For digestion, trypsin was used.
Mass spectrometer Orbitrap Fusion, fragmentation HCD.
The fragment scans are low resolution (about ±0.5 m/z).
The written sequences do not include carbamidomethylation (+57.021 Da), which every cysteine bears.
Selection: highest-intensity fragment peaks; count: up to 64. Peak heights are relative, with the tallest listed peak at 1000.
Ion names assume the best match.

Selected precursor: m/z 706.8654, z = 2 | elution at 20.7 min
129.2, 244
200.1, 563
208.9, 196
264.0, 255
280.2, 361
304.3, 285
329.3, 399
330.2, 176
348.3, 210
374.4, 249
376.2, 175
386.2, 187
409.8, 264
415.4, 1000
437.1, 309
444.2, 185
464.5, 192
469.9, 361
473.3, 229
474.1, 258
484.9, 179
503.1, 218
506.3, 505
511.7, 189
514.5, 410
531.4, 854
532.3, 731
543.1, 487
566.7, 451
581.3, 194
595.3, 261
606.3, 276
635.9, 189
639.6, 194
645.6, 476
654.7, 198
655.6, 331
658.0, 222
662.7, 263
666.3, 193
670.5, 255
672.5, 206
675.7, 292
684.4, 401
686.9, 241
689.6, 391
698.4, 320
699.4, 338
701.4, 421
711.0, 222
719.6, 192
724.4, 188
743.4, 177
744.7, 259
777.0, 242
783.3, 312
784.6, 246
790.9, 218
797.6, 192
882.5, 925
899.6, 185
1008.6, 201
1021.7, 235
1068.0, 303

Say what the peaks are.
y5 (531.4), y7 +PD (743.4), y8 +R (899.6), y11^2+ +GAG (543.1), y13^2+ +GE (635.9), b3 +AAG (200.1), b4 +E (329.3), b5 +G (386.2), b8 +AGR (670.5), b10 +PD (882.5), y10^2+ or b7 (514.5)

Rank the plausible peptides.
AAGEGAGRPDIATAR (almost certain)

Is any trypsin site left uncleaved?
Zero missed sites.

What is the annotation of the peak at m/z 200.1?
mz=200.1; ion=b3; description=the first 3 residues (AAG), charge 1+

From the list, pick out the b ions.
b3, b4, b5, b8 and b10.

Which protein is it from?
Rhomboid family intramembrane serine protease (BK022_20955, A0A1S1P5J6), residues 73 to 87 (shared; other genes: 1).